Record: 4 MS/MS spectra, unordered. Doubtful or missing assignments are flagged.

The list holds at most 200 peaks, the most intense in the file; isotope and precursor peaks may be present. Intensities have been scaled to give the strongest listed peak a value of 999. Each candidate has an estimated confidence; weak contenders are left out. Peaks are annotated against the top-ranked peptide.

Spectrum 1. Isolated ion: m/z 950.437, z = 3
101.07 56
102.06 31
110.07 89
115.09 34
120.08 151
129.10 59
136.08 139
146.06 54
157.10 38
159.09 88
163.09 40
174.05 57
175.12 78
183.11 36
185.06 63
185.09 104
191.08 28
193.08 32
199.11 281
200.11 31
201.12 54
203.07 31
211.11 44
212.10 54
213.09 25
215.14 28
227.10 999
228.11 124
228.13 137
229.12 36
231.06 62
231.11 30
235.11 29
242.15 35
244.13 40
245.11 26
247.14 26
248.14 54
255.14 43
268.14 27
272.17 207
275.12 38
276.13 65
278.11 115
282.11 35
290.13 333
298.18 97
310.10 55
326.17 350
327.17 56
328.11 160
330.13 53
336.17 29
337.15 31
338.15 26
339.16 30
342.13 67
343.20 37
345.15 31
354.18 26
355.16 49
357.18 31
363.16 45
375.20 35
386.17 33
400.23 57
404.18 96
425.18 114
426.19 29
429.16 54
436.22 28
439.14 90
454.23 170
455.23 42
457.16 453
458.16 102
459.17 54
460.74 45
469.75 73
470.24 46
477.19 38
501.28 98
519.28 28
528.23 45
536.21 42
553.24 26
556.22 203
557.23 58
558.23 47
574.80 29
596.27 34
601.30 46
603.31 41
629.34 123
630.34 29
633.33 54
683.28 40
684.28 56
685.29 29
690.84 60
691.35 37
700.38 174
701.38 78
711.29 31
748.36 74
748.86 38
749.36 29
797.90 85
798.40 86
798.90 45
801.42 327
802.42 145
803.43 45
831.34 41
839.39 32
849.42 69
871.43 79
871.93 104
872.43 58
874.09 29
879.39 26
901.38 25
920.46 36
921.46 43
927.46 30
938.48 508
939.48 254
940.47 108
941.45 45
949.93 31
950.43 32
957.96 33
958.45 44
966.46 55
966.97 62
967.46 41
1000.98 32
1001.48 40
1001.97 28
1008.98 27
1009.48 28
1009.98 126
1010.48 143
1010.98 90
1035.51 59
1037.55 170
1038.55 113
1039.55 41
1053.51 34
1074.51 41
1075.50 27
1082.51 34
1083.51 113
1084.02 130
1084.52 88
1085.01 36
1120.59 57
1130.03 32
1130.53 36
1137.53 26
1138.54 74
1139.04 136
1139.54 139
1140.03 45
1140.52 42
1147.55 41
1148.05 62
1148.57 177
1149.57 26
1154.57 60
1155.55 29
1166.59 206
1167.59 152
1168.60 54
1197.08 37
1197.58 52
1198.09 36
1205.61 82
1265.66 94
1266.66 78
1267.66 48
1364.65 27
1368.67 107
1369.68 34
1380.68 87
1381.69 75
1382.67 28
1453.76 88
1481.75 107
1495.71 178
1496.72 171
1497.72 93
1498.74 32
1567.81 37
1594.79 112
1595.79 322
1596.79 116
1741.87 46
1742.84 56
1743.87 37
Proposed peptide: no reliable match

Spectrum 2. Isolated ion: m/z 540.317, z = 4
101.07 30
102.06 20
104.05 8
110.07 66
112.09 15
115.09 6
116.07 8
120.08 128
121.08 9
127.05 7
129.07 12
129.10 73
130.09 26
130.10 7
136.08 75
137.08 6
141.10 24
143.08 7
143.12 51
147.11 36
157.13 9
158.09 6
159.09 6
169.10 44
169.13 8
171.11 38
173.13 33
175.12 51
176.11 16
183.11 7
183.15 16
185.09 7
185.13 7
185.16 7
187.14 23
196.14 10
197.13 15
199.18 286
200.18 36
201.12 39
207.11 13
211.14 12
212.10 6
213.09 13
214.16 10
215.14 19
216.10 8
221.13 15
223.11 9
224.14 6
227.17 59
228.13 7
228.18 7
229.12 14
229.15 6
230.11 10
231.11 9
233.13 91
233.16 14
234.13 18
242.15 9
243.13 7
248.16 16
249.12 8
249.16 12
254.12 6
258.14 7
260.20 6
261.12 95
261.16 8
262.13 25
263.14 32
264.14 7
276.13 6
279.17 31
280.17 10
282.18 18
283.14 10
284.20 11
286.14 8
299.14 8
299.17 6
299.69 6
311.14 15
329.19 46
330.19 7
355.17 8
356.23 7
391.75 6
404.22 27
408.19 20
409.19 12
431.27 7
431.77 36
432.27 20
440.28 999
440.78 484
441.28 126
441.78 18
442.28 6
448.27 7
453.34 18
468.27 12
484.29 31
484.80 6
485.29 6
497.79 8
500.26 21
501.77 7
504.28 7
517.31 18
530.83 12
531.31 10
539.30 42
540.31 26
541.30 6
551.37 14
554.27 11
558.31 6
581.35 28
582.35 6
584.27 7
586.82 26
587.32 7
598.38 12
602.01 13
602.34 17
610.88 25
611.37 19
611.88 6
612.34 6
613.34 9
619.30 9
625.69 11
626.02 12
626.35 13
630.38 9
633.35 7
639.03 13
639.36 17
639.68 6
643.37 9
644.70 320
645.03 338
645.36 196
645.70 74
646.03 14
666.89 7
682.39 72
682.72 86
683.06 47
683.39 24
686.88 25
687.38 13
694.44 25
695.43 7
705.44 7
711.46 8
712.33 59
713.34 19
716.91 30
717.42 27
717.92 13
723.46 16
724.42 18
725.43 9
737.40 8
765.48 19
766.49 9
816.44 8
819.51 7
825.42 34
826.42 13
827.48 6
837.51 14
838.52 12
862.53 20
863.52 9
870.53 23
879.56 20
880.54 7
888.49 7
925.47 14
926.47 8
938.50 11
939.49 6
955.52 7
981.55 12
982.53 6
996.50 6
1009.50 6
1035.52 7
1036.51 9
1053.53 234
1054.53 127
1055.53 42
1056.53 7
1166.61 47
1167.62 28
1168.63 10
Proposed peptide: unassigned

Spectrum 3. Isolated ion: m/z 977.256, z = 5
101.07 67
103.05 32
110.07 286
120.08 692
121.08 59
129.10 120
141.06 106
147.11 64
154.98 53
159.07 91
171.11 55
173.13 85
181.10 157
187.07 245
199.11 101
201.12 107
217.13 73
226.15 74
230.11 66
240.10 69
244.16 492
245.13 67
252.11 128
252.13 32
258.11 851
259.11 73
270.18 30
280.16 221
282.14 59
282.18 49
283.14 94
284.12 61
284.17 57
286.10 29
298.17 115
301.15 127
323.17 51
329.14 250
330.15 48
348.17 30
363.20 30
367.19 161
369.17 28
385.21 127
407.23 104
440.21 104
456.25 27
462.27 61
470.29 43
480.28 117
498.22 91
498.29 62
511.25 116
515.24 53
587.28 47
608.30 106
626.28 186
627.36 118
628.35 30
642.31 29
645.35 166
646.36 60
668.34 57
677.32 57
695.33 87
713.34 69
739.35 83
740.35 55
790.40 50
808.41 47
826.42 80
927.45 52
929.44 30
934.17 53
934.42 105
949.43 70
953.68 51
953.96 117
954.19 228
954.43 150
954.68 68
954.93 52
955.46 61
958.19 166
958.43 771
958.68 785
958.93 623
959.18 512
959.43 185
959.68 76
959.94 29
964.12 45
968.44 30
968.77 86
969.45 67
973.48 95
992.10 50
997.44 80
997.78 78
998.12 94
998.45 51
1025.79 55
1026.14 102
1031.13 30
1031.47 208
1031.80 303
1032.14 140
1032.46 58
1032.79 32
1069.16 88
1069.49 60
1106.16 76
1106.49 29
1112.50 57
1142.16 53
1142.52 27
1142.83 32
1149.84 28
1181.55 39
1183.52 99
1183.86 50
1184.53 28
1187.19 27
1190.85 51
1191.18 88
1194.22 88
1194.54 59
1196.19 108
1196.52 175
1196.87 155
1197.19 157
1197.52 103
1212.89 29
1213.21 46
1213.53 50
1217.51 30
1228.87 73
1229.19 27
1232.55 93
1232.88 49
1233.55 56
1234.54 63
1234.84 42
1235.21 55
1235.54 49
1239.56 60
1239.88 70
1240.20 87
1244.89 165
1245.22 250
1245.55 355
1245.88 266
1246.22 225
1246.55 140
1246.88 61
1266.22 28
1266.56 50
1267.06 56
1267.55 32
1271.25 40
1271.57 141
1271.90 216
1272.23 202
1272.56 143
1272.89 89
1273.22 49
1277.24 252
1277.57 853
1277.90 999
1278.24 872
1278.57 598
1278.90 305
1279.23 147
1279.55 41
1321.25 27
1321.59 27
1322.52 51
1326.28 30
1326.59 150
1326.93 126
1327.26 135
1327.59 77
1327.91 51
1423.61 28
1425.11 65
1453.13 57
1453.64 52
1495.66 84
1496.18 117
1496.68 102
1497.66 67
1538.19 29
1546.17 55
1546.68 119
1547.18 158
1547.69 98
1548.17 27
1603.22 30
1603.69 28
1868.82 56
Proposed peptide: no reliable match

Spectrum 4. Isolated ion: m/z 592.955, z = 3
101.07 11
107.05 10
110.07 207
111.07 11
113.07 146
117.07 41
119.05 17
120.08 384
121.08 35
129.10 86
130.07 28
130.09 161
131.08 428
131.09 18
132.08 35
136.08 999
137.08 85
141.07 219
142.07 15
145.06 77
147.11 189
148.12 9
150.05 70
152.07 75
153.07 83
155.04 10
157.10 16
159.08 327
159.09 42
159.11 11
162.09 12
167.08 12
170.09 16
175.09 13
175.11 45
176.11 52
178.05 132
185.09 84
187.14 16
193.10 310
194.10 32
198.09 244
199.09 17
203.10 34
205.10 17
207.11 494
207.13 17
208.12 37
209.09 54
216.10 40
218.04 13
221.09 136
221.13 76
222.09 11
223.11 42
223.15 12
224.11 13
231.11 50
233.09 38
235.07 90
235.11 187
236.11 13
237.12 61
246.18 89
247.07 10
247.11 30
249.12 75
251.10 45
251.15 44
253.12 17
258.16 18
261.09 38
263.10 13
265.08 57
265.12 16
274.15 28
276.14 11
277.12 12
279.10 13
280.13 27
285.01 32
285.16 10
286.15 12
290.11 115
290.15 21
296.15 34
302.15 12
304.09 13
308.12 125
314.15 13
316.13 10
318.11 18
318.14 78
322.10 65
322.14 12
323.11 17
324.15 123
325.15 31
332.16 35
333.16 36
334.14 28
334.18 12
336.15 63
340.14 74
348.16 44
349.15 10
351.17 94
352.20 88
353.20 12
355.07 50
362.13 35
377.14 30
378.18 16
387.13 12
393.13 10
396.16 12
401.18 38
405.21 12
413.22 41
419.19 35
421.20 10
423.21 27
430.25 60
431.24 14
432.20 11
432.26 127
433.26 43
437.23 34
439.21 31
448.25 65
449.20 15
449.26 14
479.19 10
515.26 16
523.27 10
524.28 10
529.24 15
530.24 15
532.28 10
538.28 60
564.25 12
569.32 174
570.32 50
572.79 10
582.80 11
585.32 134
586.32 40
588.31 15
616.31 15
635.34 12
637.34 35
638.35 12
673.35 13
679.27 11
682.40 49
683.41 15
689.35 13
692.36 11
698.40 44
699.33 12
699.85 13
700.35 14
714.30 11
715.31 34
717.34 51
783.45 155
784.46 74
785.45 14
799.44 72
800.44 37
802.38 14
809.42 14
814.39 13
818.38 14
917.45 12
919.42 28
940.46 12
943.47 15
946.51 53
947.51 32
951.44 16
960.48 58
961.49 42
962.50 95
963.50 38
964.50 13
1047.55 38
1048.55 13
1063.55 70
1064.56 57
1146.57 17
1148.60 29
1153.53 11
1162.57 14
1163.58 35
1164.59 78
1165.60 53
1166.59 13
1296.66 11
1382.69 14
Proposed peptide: unidentified

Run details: Species of origin: Drosophila melanogaster. Digestion protease: trypsin. Fragmentation by HCD; spectra measured on Q Exactive.